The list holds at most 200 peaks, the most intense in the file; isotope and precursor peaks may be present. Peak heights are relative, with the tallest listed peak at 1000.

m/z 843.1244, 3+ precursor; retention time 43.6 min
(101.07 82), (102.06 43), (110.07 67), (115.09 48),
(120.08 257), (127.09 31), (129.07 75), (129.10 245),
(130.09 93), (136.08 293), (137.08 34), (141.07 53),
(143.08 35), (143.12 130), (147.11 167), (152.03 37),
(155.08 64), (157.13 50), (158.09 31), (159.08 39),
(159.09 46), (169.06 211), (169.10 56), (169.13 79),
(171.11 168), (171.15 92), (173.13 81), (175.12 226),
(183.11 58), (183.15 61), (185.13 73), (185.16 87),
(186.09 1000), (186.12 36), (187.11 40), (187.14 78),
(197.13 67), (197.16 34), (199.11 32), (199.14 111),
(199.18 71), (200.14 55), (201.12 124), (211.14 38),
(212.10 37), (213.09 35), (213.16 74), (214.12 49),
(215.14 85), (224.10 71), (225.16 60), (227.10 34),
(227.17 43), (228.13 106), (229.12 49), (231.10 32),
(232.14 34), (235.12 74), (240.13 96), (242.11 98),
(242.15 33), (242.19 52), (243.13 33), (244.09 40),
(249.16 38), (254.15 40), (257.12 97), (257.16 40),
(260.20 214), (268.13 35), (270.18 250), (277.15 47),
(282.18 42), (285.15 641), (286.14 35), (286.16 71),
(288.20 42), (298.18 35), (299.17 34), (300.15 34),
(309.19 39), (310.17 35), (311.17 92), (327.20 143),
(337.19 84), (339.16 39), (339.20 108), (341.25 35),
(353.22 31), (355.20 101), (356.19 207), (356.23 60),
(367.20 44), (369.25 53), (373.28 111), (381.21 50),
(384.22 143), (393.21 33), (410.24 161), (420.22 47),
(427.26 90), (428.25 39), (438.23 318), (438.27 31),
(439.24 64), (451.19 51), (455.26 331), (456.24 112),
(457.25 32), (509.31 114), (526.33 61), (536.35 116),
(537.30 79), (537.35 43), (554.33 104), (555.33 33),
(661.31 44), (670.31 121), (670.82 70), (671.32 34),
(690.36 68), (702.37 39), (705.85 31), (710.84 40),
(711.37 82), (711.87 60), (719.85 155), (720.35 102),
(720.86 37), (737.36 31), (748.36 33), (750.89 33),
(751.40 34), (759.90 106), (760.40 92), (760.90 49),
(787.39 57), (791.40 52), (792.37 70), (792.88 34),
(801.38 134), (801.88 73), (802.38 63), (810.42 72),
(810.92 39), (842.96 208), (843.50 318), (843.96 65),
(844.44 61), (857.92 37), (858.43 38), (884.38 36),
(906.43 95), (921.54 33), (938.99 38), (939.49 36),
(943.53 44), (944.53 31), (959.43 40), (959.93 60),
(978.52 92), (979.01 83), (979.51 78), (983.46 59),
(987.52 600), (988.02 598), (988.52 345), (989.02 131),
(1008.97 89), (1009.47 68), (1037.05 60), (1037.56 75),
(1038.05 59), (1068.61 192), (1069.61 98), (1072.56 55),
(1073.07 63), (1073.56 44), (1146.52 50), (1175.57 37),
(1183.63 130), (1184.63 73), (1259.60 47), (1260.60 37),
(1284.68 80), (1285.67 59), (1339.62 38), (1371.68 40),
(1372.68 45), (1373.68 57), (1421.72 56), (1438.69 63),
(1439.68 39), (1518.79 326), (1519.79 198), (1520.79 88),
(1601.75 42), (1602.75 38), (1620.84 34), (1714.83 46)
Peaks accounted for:
186.09,b2
285.15,b3
987.52,y18^2+
988.02,y18^2+ iso1
988.52,y18^2+ iso2
455.26,b5
1518.79,y13
438.23,b5-NH3
136.08,immonium Y
120.08,immonium F
270.18,int(VVA)
129.10,y1-H2O
260.20,y2
169.06,b2-NH3
1519.79,y13 iso1
1068.61,y9
171.11,int(VA)
147.11,y1
327.20,int(QVV)
384.22,b4
989.02,y18^2+ iso3
143.12,int(VA-CO)
1183.63,y10
201.12,int(SI)
536.35,y4
456.24,int(PGSIT)
199.14,int(VV)
373.28,y3
228.13,int(QV)
759.90,y13^2+
554.33,b6
355.20,int(PGSI)
242.11,int(PGS)
1069.61,y9 iso1
130.09,y1-NH3
171.15,int(VV-CO)
760.40,y13^2+ iso1
978.52,y18-H2O^2+
427.26,a5
1520.79,y13 iso2
215.14,int(IT)
979.01,y18-H2O^2+ iso1
711.37,y12^2+
101.07,immonium Q
173.13,int(SI-CO)
1284.68,y11
537.30,b6-NH3
169.13,int(VP-CO)
979.51,y18-H2O^2+ iso2
187.14,y3^2+
235.12,int(PH)
1184.63,y10 iso1
810.42,y14^2+
199.18,int(IL-CO)
224.10,int(PGS-H2O)
286.16,b3 iso1
110.07,immonium H
197.13,int(VP)
439.24,b5-NH3 iso1
155.08,int(PG)
1073.07,y20^2+ iso1
526.33,a6
711.87,y12^2+ iso1
356.23,a4
1037.05,y19^2+
1285.67,y11 iso1
183.11,int(SI-H2O)
1072.56,y20^2+
200.14,int(QV-CO)
141.07,int(TG-H2O)
369.25,int(VVAV)
242.19,y2-H2O
451.19,int(PHTN[Deamidated])
760.90,y13^2+ iso2
277.15,int(YI)
1073.56,y20^2+ iso2
367.20,b4-NH3
227.17,int(IL)
537.35,y4 iso1
257.16,a3
254.15,int(VPG)
702.37,y12-H2O^2+
159.08,int(TG)
810.92,y14^2+ iso1
249.16,int(YI-CO)
938.99,y17^2+
939.49,y17^2+ iso1
268.13,b3-NH3
137.08,immonium Y iso1
751.40,y13-H2O^2+ iso1
921.54,y8
750.89,y13-H2O^2+
199.11,int(TP)
457.25,int(PGSIT) iso1
158.09,a2
127.09,int(PG-CO)
Likeliest peptide: GQVVAVPGSITPHTN[Deamidated]FTGQVYILK
Confidence in the match: confident
Modified residues: deamidation on N15
Mass error: +1.2 ppm
Bond coverage: 17 of 23
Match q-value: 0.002
Measured neutral mass: 2526.351 Da

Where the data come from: The sample: organism: Homo sapiens; material: ancient dental calculus; protein fraction: insoluble (GuHCl). Digestion protease: trypsin.